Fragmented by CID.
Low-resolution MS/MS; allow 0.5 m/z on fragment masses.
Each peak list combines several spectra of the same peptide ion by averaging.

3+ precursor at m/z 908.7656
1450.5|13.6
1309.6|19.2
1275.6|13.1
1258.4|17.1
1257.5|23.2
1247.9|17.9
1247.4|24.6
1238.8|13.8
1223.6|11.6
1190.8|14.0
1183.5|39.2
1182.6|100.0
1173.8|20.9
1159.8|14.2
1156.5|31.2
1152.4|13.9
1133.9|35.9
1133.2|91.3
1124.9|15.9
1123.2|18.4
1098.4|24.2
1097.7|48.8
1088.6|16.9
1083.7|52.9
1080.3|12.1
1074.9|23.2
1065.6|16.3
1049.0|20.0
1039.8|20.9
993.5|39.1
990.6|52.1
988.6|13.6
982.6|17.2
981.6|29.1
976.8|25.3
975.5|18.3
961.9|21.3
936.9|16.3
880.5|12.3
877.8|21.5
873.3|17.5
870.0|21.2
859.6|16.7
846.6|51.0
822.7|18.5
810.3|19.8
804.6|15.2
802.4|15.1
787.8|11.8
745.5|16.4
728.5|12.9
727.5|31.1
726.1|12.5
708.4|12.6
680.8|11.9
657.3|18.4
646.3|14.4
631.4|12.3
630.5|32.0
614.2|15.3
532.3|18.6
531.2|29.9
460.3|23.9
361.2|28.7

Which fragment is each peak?
b23²⁺: 1182.6
b22²⁺: 1133.2
y21²⁺: 1083.7
y19²⁺: 990.6
y8: 846.6
b21²⁺: 1097.7
y9: 993.5
y6: 630.5
y10: 1156.5
b7-H2O: 727.5
y5: 531.2
y3: 361.2
b24²⁺: 1247.4
y4: 460.3
y11: 1257.5
y18²⁺: 961.9
b23-H2O²⁺: 1173.8
b13: 1309.6
y9-H2O: 975.5
y11 isotope: 1258.4
b21-H2O²⁺: 1088.6
b9: 859.6
b7: 745.5
b8: 802.4
b6: 646.3
b10: 988.6
b25²⁺: 1275.6
b7-H2O isotope: 728.5
y13²⁺: 708.4
y6 isotope: 631.4
y15²⁺: 787.8

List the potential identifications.
LFQGLSVGGEYGTSATYM[+15.9949]SEVAVEGR
Confidence: 0.99

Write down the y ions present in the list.
y3, y4, y5, y6, y8, y9, y10, y11, y13, y15, y18, y19 and y21.

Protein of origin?
Alpha-ketoglutarate permease (kgtP, P0AEX3), residues 132 to 157.

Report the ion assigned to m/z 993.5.
Assignment for m/z 993.5: y9, i.e. the last 9 residues (MSEVAVEGR), charge 1+.

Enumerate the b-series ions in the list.
b6, b7, b8, b9, b10, b13, b21, b22, b23, b24 and b25.